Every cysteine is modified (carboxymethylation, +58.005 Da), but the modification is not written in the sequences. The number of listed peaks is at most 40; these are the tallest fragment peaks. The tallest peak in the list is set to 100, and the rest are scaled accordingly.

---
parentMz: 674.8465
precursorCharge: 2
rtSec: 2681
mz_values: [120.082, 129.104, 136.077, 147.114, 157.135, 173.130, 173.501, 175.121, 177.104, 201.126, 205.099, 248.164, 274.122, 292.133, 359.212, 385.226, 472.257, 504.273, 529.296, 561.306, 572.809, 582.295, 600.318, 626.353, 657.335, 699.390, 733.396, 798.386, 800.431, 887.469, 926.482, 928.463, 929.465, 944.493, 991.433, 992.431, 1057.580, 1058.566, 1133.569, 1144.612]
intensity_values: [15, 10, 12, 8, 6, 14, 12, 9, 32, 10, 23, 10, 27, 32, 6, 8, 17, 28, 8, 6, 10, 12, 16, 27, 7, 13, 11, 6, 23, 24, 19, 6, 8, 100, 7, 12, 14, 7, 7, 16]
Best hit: GFSLGSTVQSHTK
Conf.: 0.99
Also possible: none
Formula: C58H93N17O20 | Monoisotopic mass: 1347.6783 Da | Error: +0.1 ppm | Cleavages seen: 11 of 12 | Precursor neutral mass: 1347.678 Da | Order taken from the database: G1-F2
Fragment matches:
* 120.082 = Imm-F
* 129.104 = y1-H2O
* 147.114 = y1
* 173.130 = internal-SL-CO
* 177.104 = a2
* 201.126 = internal-SL
* 205.099 = b2
* 248.164 = y2
* 274.122 = b3-H2O
* 292.133 = b3
* 385.226 = y3
* 472.257 = y4
* 529.296 = y10^2
* 572.809 = y11^2
* 600.318 = y5
* 699.390 = y6
* 800.431 = y7
* 887.469 = y8
* 926.482 = y9-H2O
* 944.493 = y9
* 1057.580 = y10
* 1144.612 = y11

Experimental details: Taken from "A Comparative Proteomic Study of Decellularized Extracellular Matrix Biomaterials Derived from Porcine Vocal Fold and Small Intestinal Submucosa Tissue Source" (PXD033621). The sample was sourced from Sus scrofa. Recorded for this sample: material: small intestinal submucosa; treatment: decellularized (commercial). Peptides were generated by digestion with trypsin. Spectra from Orbitrap Fusion.